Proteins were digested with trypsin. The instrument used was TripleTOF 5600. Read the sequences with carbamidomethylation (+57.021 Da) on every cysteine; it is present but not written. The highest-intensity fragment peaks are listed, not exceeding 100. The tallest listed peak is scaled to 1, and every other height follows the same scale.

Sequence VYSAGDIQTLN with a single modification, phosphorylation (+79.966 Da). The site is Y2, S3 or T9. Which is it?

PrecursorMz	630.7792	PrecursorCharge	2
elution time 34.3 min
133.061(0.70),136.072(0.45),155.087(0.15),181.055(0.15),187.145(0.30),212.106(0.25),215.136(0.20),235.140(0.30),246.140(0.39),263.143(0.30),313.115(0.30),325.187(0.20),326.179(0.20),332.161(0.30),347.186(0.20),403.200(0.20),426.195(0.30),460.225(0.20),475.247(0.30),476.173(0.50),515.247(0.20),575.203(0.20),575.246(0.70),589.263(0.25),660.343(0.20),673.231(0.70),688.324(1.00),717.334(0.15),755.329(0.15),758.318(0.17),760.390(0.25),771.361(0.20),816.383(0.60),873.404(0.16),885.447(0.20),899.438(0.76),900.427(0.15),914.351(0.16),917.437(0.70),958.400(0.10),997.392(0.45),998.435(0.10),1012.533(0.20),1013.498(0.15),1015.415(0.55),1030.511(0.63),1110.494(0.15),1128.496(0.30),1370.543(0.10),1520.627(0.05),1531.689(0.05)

The modification must be on S3, not on Y2, to fit b(2) at 263.143 and y(9) at 998.435. S3, not T9, is consistent with y(4) at 475.247, b(6) at 673.231 and y(7) at 760.390. S3 is the modified position, so the peptide reads VYS[+79.9663]AGDIQTLN.

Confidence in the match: very strong
Interpreted peaks: b(7)-H3PO4 = 688.324; b(6)-H3PO4 = 575.246; y(1) = 133.061; b(6) = 673.231; b(9)-H3PO4 = 917.437; b(10)-H3PO4 = 1030.511; b(8)-H3PO4 = 816.383; b(9) = 1015.415; b(9)-H2O = 997.392; a(2) = 235.140; b(2) = 263.143; y(4) = 475.247; b(3)-H3PO4 = 332.161; b(10) = 1128.496; y(7) = 760.390; y(3) = 347.186; b(4)-H3PO4 = 403.200; b(5)-H3PO4 = 460.225; b(8) = 914.351; y(9)-H3PO4 = 900.427; b(10)-H2O = 1110.494; y(9) = 998.435